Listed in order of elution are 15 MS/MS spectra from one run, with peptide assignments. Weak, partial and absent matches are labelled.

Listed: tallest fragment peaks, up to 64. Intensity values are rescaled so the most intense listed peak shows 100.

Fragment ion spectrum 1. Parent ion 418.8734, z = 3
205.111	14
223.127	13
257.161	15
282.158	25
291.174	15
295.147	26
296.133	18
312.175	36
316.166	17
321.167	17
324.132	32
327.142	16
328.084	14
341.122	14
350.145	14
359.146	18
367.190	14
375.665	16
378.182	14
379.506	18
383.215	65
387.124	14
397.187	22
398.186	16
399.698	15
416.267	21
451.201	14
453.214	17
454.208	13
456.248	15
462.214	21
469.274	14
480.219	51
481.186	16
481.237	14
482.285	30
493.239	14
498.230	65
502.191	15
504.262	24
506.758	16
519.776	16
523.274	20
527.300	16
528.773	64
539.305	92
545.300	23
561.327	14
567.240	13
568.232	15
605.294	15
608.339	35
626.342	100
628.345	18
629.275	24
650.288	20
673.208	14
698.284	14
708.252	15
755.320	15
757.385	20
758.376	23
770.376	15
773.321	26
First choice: (cam)-THTTMSGVAHR (0.70)
Assignments: 312.175 (y2), 383.215 (y3), 482.285 (y4), 539.305 (y5), 626.342 (y6), 757.385 (y7), 296.133 (b2), 397.187 (b3), 498.230 (b4), 629.275 (b5), 773.321 (b7), 295.147 (y2-NH3), 480.219 (b4-H2O), 698.284 (b6-H2O), 755.320 (b7-H2O)

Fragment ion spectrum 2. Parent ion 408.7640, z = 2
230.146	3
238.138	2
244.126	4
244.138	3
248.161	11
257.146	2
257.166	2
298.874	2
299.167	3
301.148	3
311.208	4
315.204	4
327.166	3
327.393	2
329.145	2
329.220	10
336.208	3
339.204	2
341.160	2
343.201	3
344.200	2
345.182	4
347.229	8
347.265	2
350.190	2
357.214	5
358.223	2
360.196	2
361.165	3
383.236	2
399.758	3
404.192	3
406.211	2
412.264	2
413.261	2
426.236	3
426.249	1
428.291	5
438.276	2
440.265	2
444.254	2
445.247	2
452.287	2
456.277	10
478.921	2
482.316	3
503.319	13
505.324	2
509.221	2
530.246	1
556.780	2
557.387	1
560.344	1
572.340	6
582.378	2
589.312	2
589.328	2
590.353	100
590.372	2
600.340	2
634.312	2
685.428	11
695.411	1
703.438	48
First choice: ILSGVVTK (0.90)
Assignments: 248.161 (y2), 347.229 (y3), 503.319 (y5), 590.353 (y6), 703.438 (y7), 329.220 (y3-H2O), 428.291 (y4-H2O), 572.340 (y6-H2O), 685.428 (y7-H2O), 452.287 (b5-H2O), 399.758 (parent-H2O 2+), 343.201 (internal SGVV), 357.214 (internal LSGV)

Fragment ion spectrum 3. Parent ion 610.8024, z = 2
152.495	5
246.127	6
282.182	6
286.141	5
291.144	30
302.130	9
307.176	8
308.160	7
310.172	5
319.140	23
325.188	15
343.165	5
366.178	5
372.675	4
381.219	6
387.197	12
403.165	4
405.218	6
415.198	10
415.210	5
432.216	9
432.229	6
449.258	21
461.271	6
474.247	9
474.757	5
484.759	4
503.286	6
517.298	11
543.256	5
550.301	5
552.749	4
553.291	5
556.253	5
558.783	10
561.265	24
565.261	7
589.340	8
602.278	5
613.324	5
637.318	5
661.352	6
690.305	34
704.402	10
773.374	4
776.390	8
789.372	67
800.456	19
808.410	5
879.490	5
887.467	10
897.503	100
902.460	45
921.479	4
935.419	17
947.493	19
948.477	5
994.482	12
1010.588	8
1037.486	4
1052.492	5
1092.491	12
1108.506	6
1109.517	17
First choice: (cam)-NFLVEEEQR (0.70)
Assignments: 432.216 (y3), 561.265 (y4), 690.305 (y5), 902.460 (y7), 319.140 (b2), 432.229 (b3), 789.372 (b6), 543.256 (y4-H2O), 415.198 (b3-NH3), 291.144 (a2), 602.278 (parent-NH3 2+)

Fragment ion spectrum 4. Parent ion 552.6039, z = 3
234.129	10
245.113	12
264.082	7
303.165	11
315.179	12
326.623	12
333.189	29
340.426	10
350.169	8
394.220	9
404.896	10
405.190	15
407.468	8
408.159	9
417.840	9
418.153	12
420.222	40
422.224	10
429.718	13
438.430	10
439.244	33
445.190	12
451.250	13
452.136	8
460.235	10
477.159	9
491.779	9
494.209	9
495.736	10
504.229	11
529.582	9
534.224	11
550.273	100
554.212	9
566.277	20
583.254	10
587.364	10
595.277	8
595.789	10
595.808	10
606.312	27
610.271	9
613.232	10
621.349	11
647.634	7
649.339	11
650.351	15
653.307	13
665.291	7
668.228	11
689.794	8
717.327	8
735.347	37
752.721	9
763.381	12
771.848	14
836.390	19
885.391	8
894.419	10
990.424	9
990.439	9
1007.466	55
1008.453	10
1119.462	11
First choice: (cam)-LHNQVNGTEWSWK (0.50); alternatively LH(cam)NQVNGTEWSWK (0.20)
Assignments (first sequence): 333.189 (y2), 420.222 (y3), 606.312 (y4), 735.347 (y5), 836.390 (y6), 1007.466 (y8), 504.229 (y8 2+), 550.273 (b4), 649.339 (b5), 763.381 (b6), 315.179 (y2-H2O), 717.327 (y5-H2O), 990.439 (y8-NH3), 405.190 (b3-NH3), 610.271 (b10-NH3 2+), 653.307 (b11-H2O 2+), 394.220 (a3), 621.349 (a5)

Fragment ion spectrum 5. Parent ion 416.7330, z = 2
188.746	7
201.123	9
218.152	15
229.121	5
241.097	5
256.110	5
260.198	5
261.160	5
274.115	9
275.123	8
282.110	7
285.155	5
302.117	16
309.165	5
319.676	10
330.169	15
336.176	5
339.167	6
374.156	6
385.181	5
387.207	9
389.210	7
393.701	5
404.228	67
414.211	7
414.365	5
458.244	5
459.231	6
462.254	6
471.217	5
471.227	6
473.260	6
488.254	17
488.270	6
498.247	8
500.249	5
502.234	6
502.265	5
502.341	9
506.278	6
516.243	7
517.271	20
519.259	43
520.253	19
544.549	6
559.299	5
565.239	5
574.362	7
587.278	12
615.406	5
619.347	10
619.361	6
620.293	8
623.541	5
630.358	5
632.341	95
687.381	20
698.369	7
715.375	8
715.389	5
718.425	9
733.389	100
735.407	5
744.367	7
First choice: VTLDWAK (0.85)
Assignments: 218.152 (y2), 404.228 (y3), 519.259 (y4), 632.341 (y5), 733.389 (y6), 201.123 (b2), 387.207 (y3-NH3), 502.234 (y4-NH3), 715.375 (y6-H2O), 229.121 (internal LD), 302.117 (internal DW), 330.169 (internal TLD), 516.243 (internal TLDW)

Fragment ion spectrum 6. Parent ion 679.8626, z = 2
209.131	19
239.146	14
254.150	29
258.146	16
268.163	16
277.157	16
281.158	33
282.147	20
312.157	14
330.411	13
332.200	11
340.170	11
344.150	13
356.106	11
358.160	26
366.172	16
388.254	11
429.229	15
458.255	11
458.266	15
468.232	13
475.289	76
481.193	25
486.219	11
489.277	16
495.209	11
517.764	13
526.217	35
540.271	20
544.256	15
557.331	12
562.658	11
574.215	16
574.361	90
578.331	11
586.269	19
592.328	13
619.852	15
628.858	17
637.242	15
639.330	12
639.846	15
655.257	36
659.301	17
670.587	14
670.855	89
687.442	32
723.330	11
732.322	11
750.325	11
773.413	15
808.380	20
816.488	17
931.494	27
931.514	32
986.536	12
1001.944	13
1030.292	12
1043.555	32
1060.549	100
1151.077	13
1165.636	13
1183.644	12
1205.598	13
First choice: (cam)-QLEDELVSLQK (0.35)
Assignments: 388.254 (y3), 475.289 (y4), 574.361 (y5), 687.442 (y6), 816.488 (y7), 931.514 (y8), 1060.549 (y9), 258.146 (y2-NH3), 458.266 (y4-NH3), 557.331 (y5-NH3), 281.158 (b2-H2O), 282.147 (b2-NH3), 526.217 (b4-NH3), 655.257 (b5-NH3), 670.855 (parent-H2O 2+), 358.160 (internal LED)

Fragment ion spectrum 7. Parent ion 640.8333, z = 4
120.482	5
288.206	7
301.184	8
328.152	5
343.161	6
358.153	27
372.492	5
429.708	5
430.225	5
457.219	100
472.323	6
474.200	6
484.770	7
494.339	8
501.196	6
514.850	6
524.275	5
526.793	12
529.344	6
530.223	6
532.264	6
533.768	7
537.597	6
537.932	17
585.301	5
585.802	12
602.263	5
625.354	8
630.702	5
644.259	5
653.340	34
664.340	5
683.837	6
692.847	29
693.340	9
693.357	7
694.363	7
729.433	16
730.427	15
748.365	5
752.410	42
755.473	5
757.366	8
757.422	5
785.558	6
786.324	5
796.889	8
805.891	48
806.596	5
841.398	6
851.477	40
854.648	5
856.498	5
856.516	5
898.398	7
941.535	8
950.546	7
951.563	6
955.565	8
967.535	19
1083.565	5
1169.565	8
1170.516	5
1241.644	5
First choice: (cam)-YHVPVVVVPEGSASDTHEQAILR (0.60); alternatively YH(cam)VPVVVVPEGSASDTHEQAILR (0.15)
Assignments (first sequence): 288.206 (y2), 472.323 (y4), 729.433 (y6), 967.535 (y8), 585.301 (y10 2+), 664.340 (y12 2+), 692.847 (y13 2+), 757.366 (y14 2+), 805.891 (y15 2+), 537.597 (y15 3+), 358.153 (b2), 457.219 (b3), 653.340 (b5), 752.410 (b6), 851.477 (b7), 950.546 (b8), 683.837 (y13-H2O 2+), 748.365 (y14-H2O 2+), 796.889 (y15-H2O 2+)

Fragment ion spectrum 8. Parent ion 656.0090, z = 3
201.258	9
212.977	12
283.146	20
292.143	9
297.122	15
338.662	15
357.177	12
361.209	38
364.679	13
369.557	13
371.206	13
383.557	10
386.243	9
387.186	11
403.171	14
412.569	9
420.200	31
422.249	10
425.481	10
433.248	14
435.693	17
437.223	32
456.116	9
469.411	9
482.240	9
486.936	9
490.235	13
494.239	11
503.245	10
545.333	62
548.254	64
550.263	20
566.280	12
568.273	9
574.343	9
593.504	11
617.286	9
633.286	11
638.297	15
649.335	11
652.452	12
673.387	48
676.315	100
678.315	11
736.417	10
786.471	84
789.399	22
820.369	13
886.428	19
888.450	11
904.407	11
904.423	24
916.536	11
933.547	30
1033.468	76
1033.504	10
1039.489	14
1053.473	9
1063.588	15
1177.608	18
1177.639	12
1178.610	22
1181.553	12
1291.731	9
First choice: (cam)-HPAGQQLDEFLQLAVDK (0.60); alternatively H(cam)PAGQQLDEFLQLAVDK (0.10)
Assignments (first sequence): 361.209 (y3), 545.333 (y5), 673.387 (y6), 786.471 (y7), 933.547 (y8), 1177.608 (y10), 292.143 (b2), 420.200 (b4), 548.254 (b5), 676.315 (b6), 338.662 (b6 2+), 789.399 (b7), 904.423 (b8), 1033.468 (b9), 886.428 (b8-H2O), 357.177 (internal QLD), 1178.610 (y10 isotope)

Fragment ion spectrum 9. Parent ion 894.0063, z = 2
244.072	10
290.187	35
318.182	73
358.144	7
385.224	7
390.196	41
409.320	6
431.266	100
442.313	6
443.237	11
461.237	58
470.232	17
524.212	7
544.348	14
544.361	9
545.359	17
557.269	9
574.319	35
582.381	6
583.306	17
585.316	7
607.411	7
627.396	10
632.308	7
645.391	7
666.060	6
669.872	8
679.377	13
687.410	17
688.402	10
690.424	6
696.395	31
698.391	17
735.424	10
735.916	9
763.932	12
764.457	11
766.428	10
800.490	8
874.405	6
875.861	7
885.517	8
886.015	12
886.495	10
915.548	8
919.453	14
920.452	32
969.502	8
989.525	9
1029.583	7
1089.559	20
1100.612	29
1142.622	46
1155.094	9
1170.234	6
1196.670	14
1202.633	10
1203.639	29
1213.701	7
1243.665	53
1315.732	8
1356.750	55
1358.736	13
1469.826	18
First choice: (cam)-IFLLTNNNLLLADQK (0.70)
Assignments: 390.196 (y3), 461.237 (y4), 574.319 (y5), 687.410 (y6), 800.490 (y7), 1142.622 (y10), 1243.665 (y11), 1356.750 (y12), 1469.826 (y13), 735.424 (y13 2+), 318.182 (b2), 431.266 (b3), 544.348 (b4), 645.391 (b5), 1100.612 (b9), 1213.701 (b10), 669.872 (y12-H2O 2+), 627.396 (b5-H2O), 969.502 (b8-H2O), 1196.670 (b10-NH3), 290.187 (a2)

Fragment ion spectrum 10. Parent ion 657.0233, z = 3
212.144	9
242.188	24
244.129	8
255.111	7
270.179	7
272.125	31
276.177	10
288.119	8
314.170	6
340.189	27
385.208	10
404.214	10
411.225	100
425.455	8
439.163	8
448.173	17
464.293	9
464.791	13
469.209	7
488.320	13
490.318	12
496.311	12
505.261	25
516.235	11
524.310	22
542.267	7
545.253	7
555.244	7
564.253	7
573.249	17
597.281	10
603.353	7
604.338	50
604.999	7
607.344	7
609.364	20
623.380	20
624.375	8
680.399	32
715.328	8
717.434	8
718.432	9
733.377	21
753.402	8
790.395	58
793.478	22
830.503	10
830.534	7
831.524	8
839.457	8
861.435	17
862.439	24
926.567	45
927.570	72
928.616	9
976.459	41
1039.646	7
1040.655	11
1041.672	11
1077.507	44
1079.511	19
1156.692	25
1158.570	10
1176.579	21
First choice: (cam)-VLPLEALVTDAGEVTEAGK (0.60)
Assignments: 404.214 (y4), 505.261 (y5), 604.338 (y6), 733.377 (y7), 790.395 (y8), 861.435 (y9), 976.459 (y10), 1077.507 (y11), 1176.579 (y12), 270.179 (b2), 609.364 (b5), 680.399 (b6), 793.478 (b7), 244.129 (y5-H2O 2+), 1158.570 (y12-H2O), 242.188 (a2), 288.119 (internal TDA), 314.170 (internal LEA), 340.189 (internal PLE), 411.225 (internal PLEA), 524.310 (internal PLEAL), 623.380 (internal PLEALV)

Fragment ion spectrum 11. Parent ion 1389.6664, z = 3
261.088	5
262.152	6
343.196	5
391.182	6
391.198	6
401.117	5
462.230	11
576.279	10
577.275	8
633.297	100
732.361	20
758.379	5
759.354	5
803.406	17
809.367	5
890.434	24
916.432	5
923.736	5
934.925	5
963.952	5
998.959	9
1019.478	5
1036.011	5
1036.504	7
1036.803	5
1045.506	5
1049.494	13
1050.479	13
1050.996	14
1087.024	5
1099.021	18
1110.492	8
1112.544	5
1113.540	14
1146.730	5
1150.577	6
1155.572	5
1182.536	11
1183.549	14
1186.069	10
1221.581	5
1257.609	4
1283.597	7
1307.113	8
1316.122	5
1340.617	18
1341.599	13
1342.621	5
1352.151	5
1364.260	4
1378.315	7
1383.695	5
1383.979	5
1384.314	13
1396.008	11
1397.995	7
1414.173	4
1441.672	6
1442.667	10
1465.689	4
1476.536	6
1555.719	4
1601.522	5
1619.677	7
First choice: ENDWYLAYKASPGNLSQFEDILFGNNDM(ox)SASIGVVGVK picked at isotope +2 (0.10); alternatively ENDWYLAYKASPGN(deam)LSQFEDILFGNNDM(ox)SASIGVVGVK picked at isotope +1 (0.05); alternatively ENDWYLAYKASPGNLSQFEDILFGNN(deam)DM(ox)SASIGVVGVK picked at isotope +1 (0.05); alternatively ENDWYLAYKASPGNLSQFEDILFGN(deam)NDM(ox)SASIGVVGVK picked at isotope +1 (0.05)
Assignments (first sequence): 732.361 (y15 2+), 1183.549 (b9), 1341.599 (b11), 1221.581 (b21 2+), 1342.621 (b23-H2O 2+)

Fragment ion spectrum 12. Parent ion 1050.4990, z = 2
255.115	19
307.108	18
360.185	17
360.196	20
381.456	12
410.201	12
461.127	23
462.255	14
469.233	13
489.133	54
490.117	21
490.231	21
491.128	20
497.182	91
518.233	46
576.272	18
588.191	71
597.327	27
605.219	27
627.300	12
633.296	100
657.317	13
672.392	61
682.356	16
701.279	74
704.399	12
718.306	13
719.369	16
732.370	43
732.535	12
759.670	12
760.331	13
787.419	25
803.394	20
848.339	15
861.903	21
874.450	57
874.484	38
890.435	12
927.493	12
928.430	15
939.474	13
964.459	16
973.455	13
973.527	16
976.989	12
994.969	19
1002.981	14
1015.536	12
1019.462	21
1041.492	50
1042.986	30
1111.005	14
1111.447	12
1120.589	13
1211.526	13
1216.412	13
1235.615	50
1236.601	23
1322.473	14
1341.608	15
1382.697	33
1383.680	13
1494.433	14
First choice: (cam)-QC(cam)C(cam)VLFDFVSDPLSDLK (0.70)
Assignments: 462.255 (y4), 672.392 (y6), 787.419 (y7), 874.450 (y8), 973.527 (y9), 1120.589 (y10), 1235.615 (y11), 1382.697 (y12), 605.219 (b4), 718.306 (b5), 588.191 (b4-NH3), 701.279 (b5-NH3), 848.339 (b6-NH3), 1041.492 (parent-H2O 2+)

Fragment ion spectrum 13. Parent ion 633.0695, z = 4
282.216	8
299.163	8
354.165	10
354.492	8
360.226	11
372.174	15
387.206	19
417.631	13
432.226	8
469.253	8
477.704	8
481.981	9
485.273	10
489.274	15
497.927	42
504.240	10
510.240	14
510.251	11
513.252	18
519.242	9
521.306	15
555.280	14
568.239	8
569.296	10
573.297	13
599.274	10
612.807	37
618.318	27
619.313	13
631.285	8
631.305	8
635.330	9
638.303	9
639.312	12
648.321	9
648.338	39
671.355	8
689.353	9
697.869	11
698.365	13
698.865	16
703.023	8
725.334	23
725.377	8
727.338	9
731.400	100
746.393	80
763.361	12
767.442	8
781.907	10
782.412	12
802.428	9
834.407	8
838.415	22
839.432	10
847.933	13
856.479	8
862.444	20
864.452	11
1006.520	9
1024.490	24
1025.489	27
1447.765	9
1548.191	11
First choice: unidentified

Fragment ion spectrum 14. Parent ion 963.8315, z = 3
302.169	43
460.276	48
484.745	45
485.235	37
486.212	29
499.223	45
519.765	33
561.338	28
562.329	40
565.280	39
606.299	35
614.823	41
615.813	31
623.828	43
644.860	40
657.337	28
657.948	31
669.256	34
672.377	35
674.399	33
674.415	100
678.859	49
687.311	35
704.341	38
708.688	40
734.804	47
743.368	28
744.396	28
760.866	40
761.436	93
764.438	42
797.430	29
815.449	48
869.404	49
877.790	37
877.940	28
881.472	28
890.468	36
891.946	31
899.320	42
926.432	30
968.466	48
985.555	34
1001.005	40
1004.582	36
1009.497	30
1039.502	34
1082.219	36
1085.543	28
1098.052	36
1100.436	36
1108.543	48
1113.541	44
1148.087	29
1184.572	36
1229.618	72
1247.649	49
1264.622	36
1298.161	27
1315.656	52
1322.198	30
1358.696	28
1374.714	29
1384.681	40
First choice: LFPGTENQELVSSLQENLESLTALEK (0.85)
Assignments: 460.276 (y4), 674.415 (y6), 761.436 (y7), 890.468 (y8), 623.828 (y11 2+), 1374.714 (y12), 744.396 (y13 2+), 1315.656 (b12), 985.555 (y9-H2O), 1229.618 (y11-NH3), 614.823 (y11-H2O 2+), 678.859 (y12-H2O 2+), 869.404 (b8-H2O), 1384.681 (b13-H2O), 302.169 (internal SLT), 485.235 (internal NQEL)

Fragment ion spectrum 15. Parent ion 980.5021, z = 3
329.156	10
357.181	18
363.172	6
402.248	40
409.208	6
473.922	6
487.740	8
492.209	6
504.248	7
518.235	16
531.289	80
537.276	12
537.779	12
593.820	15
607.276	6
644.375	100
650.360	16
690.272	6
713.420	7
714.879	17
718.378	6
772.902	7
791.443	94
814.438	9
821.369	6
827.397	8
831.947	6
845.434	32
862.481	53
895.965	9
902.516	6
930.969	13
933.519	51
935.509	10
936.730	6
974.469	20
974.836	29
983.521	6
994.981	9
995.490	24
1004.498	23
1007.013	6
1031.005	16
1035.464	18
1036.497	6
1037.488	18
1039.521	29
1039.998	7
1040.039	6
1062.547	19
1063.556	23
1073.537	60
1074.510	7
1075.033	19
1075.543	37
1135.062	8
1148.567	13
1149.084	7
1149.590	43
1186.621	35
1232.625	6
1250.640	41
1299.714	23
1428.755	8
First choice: D(cam)RVGVQDFVLLENFTSEAAFIENLR (0.25); alternatively DRVGVQD(cam)FVLLENFTSEAAFIENLR (0.10); alternatively (cam)-DRVGVQDFVLLENFTSEAAFIENLR (0.05)
Assignments (first sequence): 402.248 (y3), 531.289 (y4), 644.375 (y5), 791.443 (y6), 862.481 (y7), 933.519 (y8), 1062.547 (y9), 1149.590 (y10), 1250.640 (y11), 983.521 (y17 2+), 329.156 (b2), 827.397 (b7), 974.469 (b8), 487.740 (b8 2+), 1073.537 (b9), 537.276 (b9 2+), 1186.621 (b10), 593.820 (b10 2+), 1299.714 (b11), 650.360 (b11 2+), 1428.755 (b12), 714.879 (b12 2+), 845.434 (b14 2+), 895.965 (b15 2+), 1039.521 (b18 2+), 1075.033 (b19 2+), 1148.567 (b20 2+), 1232.625 (y11-H2O), 930.969 (b16-NH3 2+), 994.981 (b17-H2O 2+), 995.490 (b17-NH3 2+), 1031.005 (b18-NH3 2+), 974.836 (parent-NH3 3+), 357.181 (internal LEN), 492.209 (internal ENFT), 504.248 (internal LENF), 537.779 (b9 2+ isotope), 1063.556 (y9 isotope), 1075.543 (b19 2+ isotope)

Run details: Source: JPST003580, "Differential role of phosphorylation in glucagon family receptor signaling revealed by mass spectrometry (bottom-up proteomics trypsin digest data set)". The biological material was derived from Homo sapiens. FreeStyle 293-F lysates; anti-FLAG (or streptavidin) enrichment on AssayMap Bravo; reduction, alkylation, trypsin/Lys-C digest; nanoElute C18 80 min gradient on timsTOF Pro, DDA-PASEF and DIA-PASEF; Mascot search and Skyline quantification. Protein cleavage by trypsin.